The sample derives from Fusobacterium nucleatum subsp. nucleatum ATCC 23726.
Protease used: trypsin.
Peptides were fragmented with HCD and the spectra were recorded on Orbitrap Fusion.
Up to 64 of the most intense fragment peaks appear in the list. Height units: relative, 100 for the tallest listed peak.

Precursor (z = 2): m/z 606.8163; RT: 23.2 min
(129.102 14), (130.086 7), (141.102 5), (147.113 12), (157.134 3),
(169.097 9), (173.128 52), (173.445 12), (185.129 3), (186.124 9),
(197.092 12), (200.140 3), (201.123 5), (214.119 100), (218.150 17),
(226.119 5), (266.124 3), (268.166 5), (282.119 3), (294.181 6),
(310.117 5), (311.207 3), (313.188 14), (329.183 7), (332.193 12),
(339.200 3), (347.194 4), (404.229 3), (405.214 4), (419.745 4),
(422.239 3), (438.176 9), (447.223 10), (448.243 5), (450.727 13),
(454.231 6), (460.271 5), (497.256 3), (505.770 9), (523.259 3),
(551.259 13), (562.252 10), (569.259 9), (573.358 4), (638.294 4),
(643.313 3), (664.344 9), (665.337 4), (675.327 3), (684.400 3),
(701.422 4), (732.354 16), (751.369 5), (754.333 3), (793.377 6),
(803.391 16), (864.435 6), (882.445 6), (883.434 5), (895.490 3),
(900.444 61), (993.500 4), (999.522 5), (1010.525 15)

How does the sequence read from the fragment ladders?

The neutral mass is 1211.618 Da for the 2+ precursor at m/z 606.8163.

Start at 19.018 (water plus a proton) and follow the y series from the C-terminus:
y1 147.113: +128.095 = K
y3 332.193: +185.080 = possibly A + N, or G + Q (order not shown)
y4 447.223: +115.030 = D
y5 562.252: +115.029 = D
y6 675.327: +113.075 = L/I
y7 732.354: +57.027 = G
y8 803.391: +71.037 = A
y9 900.444: +97.053 = P
y10 999.522: +99.078 = V
Last y ion to MH+: 213.10 = possibly G + R, or N + V (order not shown)

b series from the N-terminal end, starting value H+ (1.007):
b2 214.119: +213.112 = possibly G + R, or N + V (order not shown)
b3 313.188: +99.069 = V

Reading, N- to C-terminus: {213.112}VPAGLDD{185.080}K (unresolved stretches are given as masses). L = Leu or Ile.

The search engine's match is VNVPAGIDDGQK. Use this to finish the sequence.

The gap of 213.112 is VN, calculated 213.111.
The gap of 185.080 is GQ, calculated 185.080.
The whole peptide comes to 1211.615 Da, against 1211.618 measured.

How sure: near certain
Annotated peaks: {"y(1)-H2O": 129.102, "y(1)-NH3": 130.086, "internal-PA-CO": 141.102, "y(1)": 147.113, "internal-PA": 169.097, "a(2)": 186.124, "b(2)-NH3": 197.092, "b(2)": 214.119, "internal-PAG": 226.119, "internal-VPA": 268.166, "b(3)": 313.188, "y(3)": 332.193, "y(4)": 447.223, "y(9)++": 450.727, "internal-PAGID": 454.231, "y(5)": 562.252, "internal-PAGIDD": 569.259, "y(6)": 675.327, "y(7)": 732.354, "y(8)": 803.391, "y(9)-H2O": 882.445, "y(9)": 900.444, "y(10)": 999.522}